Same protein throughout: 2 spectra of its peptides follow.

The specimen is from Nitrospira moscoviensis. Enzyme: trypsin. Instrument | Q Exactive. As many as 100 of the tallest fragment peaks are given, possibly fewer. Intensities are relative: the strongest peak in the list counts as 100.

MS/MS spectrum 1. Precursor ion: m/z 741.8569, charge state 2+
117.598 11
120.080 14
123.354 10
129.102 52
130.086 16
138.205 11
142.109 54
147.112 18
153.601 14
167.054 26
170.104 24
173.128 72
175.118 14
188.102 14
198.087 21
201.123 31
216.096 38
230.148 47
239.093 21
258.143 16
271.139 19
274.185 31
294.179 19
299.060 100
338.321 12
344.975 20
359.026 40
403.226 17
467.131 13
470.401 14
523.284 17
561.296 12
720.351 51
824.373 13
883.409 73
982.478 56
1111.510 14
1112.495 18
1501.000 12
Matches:
1. GVNTEVYTTDEVR [0.90]
Peak annotations: 883.409 is y(7) | 982.478 is y(8) | 129.102 is a(2) | 720.351 is y(6) | 274.185 is y(2) | 271.139 is b(3) | 403.226 is y(3) | 175.118 is y(1) | 1111.510 is y(9)

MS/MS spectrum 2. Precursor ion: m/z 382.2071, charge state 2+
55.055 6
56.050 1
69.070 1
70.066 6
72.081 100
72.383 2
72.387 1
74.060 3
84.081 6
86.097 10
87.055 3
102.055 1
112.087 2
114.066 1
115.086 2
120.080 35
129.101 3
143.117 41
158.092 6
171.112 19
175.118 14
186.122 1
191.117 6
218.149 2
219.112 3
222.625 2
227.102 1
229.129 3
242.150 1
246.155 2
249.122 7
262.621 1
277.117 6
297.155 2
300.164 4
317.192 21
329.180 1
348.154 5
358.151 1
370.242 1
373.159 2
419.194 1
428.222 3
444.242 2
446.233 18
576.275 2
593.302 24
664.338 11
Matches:
1. VAFEAAR [0.99]
Peak annotations: 72.081 is Imm-V | 143.117 is a(2) | 120.080 is Imm-F | 593.302 is y(5) | 317.192 is y(3) | 171.112 is b(2) | 446.233 is y(4) | 175.118 is y(1) | 664.338 is y(6) | 249.122 is internal-FE-CO | 277.117 is internal-FE | 191.117 is internal-AF-CO | 158.092 is y(1)-NH3 | 348.154 is internal-AFE | 300.164 is y(3)-NH3 | 219.112 is internal-AF | 428.222 is y(4)-H2O | 229.129 is y(2)-NH3 | 112.087 is Imm-R-NH3 | 297.155 is y(5)++ | 246.155 is y(2) | 576.275 is y(5)-NH3 | 102.055 is Imm-E | 419.194 is internal-AFEA

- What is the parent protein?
  3-isopropylmalate dehydrogenase (leuB, A0A0K2G8M7).

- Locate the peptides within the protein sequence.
  GVNTEVYTTDEVR (158-170), VAFEAAR (175-181).

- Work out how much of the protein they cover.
  Sequence coverage: 20/357 residues, 6%.